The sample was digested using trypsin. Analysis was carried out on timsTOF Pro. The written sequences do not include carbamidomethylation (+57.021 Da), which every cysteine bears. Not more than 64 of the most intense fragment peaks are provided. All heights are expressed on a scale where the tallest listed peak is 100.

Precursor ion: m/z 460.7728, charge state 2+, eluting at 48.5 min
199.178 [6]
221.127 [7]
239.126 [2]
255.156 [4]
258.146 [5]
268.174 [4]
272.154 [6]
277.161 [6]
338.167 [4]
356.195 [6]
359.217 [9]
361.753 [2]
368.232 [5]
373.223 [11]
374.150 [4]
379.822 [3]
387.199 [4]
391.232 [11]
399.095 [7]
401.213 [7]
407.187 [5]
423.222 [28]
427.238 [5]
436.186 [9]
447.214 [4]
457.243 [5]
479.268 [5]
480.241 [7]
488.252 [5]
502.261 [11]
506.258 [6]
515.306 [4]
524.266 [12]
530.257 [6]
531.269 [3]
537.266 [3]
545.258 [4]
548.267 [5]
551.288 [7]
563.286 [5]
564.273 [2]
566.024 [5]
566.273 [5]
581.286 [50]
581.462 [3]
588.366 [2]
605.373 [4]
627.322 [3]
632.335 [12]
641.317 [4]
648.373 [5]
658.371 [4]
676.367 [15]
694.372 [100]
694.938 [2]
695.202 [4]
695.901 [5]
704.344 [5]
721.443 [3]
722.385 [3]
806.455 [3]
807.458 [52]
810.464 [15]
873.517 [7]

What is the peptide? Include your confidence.
LILGTFEK
Match confidence: near certain, 99%

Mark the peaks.
694.37,y6
807.46,y7
581.29,y5
423.22,y3
676.37,y6-H2O
524.27,y4
199.18,a2
506.26,y4-H2O
563.29,y5-H2O
258.15,y2-H2O
564.27,y5-NH3

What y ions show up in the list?
y3, y4, y5, y6 and y7.